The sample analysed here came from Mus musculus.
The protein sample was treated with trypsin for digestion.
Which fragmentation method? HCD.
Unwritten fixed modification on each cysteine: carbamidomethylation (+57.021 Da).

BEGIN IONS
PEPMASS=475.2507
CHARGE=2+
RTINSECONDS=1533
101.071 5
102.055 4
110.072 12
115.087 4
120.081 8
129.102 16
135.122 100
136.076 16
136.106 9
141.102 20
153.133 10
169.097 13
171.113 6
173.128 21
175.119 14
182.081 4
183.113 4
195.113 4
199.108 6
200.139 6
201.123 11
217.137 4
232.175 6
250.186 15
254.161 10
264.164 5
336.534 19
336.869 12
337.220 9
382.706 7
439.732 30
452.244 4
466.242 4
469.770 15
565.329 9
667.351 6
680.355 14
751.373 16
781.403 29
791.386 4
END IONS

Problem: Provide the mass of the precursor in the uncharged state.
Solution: It is 948.487 Da, since (m/z − 1.00728) × 2 gives that value.

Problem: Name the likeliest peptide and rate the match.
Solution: {"APTDIDSPK(+6)": "99%"}

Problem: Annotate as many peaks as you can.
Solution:
153.133 → y1
250.186 → y2
337.220 → y3
452.244 → y4
565.329 → y5
680.355 → y6
781.403 → y7
439.732 → y8++
169.097 → b2
135.122 → y1-H2O
136.106 → y1-NH3
232.175 → y2-H2O
141.102 → a2
466.242 → prec-H2O++

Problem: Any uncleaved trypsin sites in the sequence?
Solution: It has none.

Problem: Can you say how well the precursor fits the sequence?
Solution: Expected m/z 475.2503; deviation +0.9 ppm.

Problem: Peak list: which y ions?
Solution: y1, y2, y3, y4, y5, y6, y7 and y8.

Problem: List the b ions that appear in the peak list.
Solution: b2.